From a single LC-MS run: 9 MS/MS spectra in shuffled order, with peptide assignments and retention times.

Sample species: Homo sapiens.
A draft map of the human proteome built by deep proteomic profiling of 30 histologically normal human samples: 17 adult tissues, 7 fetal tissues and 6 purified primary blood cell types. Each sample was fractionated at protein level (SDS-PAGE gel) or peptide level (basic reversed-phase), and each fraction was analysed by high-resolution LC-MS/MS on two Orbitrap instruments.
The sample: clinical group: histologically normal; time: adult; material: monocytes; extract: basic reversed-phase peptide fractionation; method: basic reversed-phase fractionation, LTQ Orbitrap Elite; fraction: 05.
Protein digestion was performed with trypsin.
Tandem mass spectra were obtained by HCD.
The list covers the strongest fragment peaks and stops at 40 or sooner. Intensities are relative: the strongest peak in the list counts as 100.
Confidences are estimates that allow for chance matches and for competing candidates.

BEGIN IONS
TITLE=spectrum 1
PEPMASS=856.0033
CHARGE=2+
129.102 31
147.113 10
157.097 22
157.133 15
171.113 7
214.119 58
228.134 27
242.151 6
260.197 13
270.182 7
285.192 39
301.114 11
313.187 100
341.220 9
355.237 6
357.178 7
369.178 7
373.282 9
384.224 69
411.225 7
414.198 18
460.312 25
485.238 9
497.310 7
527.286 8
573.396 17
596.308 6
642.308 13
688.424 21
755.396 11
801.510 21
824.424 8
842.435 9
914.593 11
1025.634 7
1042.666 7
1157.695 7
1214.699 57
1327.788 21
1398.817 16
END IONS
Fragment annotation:
- 129.102: a1
- 147.113: y1
- 157.097: b1
- 171.113: internal-VA
- 214.119: b2
- 228.134: internal-GVA
- 242.151: internal-QI
- 260.197: y2
- 285.192: a3
- 301.114: internal-GDQ
- 313.187: b3
- 341.220: internal-GVAI
- 355.237: internal-QIL
- 357.178: internal-DQI
- 373.282: y3
- 384.224: b4
- 414.198: internal-IGDQ
- 460.312: y4
- 497.310: b5
- 573.396: y5
- 688.424: y6
- 801.510: y7
- 914.593: y8
- 1025.634: y9-NH3
- 1214.699: y11
- 1327.788: y12
- 1398.817: y13
Top hit: [Carbamyl]-IGVAIGDQILDLSIIK
Posterior probability: 99%
Recorded at 86.5 min

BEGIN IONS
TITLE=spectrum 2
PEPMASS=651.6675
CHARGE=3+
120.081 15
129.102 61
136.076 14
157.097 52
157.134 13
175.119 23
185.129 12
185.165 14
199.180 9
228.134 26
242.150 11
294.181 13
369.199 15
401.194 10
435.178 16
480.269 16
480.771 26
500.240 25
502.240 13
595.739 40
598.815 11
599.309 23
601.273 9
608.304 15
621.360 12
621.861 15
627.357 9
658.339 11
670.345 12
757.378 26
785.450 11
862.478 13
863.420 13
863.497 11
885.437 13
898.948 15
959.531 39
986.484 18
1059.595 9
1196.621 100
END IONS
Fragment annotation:
- 120.081: Imm-F
- 129.102: a1
- 157.097: b1
- 175.119: y1
- 228.134: b2
- 369.199: y3
- 500.240: y4
- 599.309: y5
- 658.339: y12-H2O++
- 670.345: y6
- 885.437: y8
- 898.948: y17++
- 986.484: y9
Top hit: [Carbamyl]-LATGFSHPLTQSAVMGHR
Posterior probability: 90%
Recorded at 48.1 min

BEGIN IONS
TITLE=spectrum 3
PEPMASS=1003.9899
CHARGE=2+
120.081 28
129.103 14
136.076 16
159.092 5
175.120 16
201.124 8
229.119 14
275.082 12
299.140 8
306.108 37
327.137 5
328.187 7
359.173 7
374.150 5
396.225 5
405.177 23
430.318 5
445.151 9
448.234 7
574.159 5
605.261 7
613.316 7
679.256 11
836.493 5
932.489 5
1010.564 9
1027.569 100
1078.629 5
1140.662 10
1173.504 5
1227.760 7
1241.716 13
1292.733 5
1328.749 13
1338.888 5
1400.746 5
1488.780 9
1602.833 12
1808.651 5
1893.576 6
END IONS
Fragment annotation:
- 120.081: Imm-F
- 159.092: Imm-W
- 175.120: y1
- 275.082: internal-NC[Carbamidomethyl]
- 306.108: b2
- 374.150: internal-VNC[Carbamidomethyl]
- 396.225: internal-PALN
- 405.177: b3
- 448.234: y3
- 679.256: b5
- 1010.564: y9-NH3
- 1027.569: y9
- 1140.662: y10
- 1241.716: y11
- 1328.749: y12
- 1488.780: y13
- 1602.833: y14
Top hit: [Carbamyl]-DFVNC[Carbamidomethyl]STLPALNLASWR
Posterior probability: 99%
Recorded at 76.1 min

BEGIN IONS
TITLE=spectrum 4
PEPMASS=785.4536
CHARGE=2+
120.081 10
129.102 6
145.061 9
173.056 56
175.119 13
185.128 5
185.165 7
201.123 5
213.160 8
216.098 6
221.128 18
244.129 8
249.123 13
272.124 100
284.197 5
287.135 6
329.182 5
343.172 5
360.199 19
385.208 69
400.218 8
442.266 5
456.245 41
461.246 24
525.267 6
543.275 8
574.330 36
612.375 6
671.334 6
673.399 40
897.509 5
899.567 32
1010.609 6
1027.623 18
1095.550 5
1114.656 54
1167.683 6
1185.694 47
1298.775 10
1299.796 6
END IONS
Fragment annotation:
- 145.061: a1
- 173.056: b1
- 175.119: y1
- 185.128: internal-LA
- 185.165: internal-VL-CO
- 213.160: internal-VL
- 216.098: internal-SQ
- 244.129: a2
- 272.124: b2
- 284.197: internal-VLA
- 287.135: internal-ASQ
- 329.182: internal-SQL
- 343.172: y3-NH3
- 360.199: y3
- 385.208: b3
- 400.218: internal-LASQ
- 442.266: internal-SQLL
- 456.245: b4
- 461.246: y4
- 525.267: b5-H2O
- 543.275: b5
- 574.330: y5
- 671.334: b6
- 673.399: y6
- 897.509: b8
- 899.567: y8
- 1027.623: y9
- 1114.656: y10
- 1167.683: y11-H2O
- 1185.694: y11
- 1298.775: y12
Top hit: [Carbamyl]-EVLASQLLVLTGQR
Posterior probability: 99%
Recorded at 76.9 min

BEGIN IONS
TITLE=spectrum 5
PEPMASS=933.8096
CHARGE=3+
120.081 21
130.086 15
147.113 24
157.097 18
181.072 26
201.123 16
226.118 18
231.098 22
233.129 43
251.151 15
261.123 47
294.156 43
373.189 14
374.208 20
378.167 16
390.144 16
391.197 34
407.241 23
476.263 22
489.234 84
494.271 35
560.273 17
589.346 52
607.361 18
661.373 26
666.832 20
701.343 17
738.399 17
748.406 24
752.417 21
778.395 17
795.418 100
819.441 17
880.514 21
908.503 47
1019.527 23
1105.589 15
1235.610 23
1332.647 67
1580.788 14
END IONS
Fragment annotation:
- 130.086: y1-NH3
- 147.113: y1
- 181.072: b1
- 201.123: internal-LS
- 233.129: internal-PY-CO
- 261.123: internal-PY
- 294.156: b2
- 374.208: internal-IPY
- 390.144: internal-ASC[Carbamidomethyl]A
- 407.241: b3
- 476.263: b4-H2O
- 489.234: internal-PYLD
- 494.271: b4
- 560.273: internal-PYLDA
- 589.346: b5-H2O
- 607.361: b5
- 661.373: y6
- 666.832: y13++
- 738.399: b6
- 748.406: y7
- 795.418: b7
- 819.441: y8
- 880.514: a8
- 908.503: b8
- 1019.527: y10
- 1235.610: y12
- 1332.647: y13
Top hit: [Carbamyl]-HLLSLMGIPYLDAPSEAEASC[Carbamidomethyl]AALVK
Posterior probability: 99%
Recorded at 76.4 min

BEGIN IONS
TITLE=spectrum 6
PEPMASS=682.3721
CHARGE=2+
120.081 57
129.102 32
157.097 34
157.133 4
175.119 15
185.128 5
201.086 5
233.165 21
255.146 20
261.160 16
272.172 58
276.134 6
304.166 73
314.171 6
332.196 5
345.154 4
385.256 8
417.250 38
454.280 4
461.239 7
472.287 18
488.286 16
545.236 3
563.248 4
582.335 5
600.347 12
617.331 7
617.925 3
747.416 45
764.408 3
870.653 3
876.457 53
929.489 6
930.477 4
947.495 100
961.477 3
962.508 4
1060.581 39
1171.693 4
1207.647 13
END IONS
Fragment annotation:
- 120.081: Imm-F
- 129.102: a1
- 157.097: b1
- 157.133: internal-LA-CO
- 175.119: y1
- 185.128: internal-LA
- 201.086: internal-AE
- 233.165: internal-FL-CO
- 255.146: y2-NH3
- 261.160: internal-FL
- 272.172: y2
- 276.134: internal-FQ
- 304.166: b2
- 314.171: internal-LAE
- 332.196: internal-FLA
- 385.256: y3
- 417.250: b3
- 454.280: y4-H2O
- 461.239: internal-FLAE
- 472.287: y4
- 488.286: b4
- 582.335: y5-H2O
- 600.347: y5
- 617.331: b5
- 747.416: y6
- 876.457: y7
- 929.489: y8-H2O
- 930.477: y8-NH3
- 947.495: y8
- 961.477: b8-H2O
- 1060.581: y9
- 1207.647: y10
Top hit: [Carbamyl]-LFLAEFQSIPR
Posterior probability: 99%
Recorded at 81.7 min

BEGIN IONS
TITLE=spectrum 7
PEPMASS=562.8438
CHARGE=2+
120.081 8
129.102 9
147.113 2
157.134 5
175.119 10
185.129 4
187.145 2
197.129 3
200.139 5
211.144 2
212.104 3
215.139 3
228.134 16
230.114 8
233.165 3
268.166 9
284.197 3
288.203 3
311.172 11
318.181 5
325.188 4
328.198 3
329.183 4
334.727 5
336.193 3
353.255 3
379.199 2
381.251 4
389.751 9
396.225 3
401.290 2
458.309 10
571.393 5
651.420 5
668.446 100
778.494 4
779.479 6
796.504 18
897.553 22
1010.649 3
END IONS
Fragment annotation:
- 175.119: y1
- 187.145: internal-LT-CO
- 197.129: internal-LT-H2O
- 200.139: a2
- 211.144: internal-PL
- 212.104: internal-TQ-H2O
- 215.139: internal-LT
- 228.134: b2
- 230.114: internal-TQ
- 268.166: internal-PLG
- 284.197: internal-LGL
- 288.203: y2
- 311.172: b3-H2O
- 329.183: b3
- 334.727: y6++
- 381.251: internal-PLGL
- 396.225: internal-QPLG
- 401.290: y3
- 458.309: y4
- 571.393: y5
- 651.420: y6-NH3
- 668.446: y6
- 779.479: y7-NH3
- 796.504: y7
- 897.553: y8
Top hit: [Carbamyl]-ALTQPLGLLR
Posterior probability: 99%
Recorded at 66.9 min

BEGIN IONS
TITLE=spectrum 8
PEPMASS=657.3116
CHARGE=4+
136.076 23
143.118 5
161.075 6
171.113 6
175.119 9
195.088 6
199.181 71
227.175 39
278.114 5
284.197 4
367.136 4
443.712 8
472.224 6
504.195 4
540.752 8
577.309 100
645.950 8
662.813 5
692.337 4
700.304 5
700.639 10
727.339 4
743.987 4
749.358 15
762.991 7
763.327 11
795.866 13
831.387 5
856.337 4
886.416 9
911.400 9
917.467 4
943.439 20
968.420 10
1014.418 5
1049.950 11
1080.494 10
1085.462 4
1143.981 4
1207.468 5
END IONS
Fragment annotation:
- 136.076: Imm-Y
- 143.118: internal-IG-CO
- 171.113: internal-IG
- 175.119: y1
- 195.088: internal-HG
- 199.181: a2
- 227.175: b2
- 278.114: internal-YN
- 284.197: internal-LIG
- 367.136: internal-GHGD
- 443.712: y8++
- 472.224: y9++
- 540.752: y10++
- 577.309: y5
- 645.950: y17+++
- 662.813: y12++
- 692.337: y6
- 700.304: y18+++
- 700.639: y18+++ M+1
- 727.339: y13++
- 743.987: y19+++
- 749.358: y7
- 762.991: y20+++
- 763.327: y20+++ M+1
- 795.866: y14++
- 831.387: y15++
- 886.416: y8
- 911.400: y16++
- 943.439: y9
- 968.420: y17++
- 1049.950: y18++
- 1080.494: y10
- 1143.981: y20++
Top hit: ILIGMYNC[Carbamidomethyl]AHEMLHGHGDPSFAR
Posterior probability: 99%
Recorded at 48.0 min

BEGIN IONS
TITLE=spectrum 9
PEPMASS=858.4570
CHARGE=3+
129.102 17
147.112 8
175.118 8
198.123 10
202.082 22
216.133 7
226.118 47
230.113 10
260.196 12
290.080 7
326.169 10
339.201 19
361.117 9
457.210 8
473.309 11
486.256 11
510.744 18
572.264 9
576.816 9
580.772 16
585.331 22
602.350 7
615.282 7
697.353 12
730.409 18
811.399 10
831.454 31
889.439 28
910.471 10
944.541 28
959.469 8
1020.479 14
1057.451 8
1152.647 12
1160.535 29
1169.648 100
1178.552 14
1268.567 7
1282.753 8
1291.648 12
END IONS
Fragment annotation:
- 129.102: y1-H2O
- 147.112: y1
- 198.123: internal-PQ-CO
- 202.082: b2
- 216.133: internal-SK
- 226.118: internal-PQ
- 230.113: internal-TGA
- 260.196: y2
- 326.169: internal-PDL
- 339.201: internal-LPQ
- 457.210: internal-PDLM
- 473.309: y4
- 510.744: b9++
- 576.816: y11-NH3++
- 580.772: b11-H2O++
- 585.331: y11++
- 602.350: y5
- 615.282: internal-PDLMAS
- 730.409: y7
- 831.454: y8
- 889.439: b8
- 944.541: y9
- 1020.479: b9
- 1160.535: b11-H2O
- 1169.648: y11
- 1178.552: b11
- 1291.648: b12
Top hit: SNFSKPDLMASLLPQLTGAENVLK
Posterior probability: 99%
Recorded at 69.8 min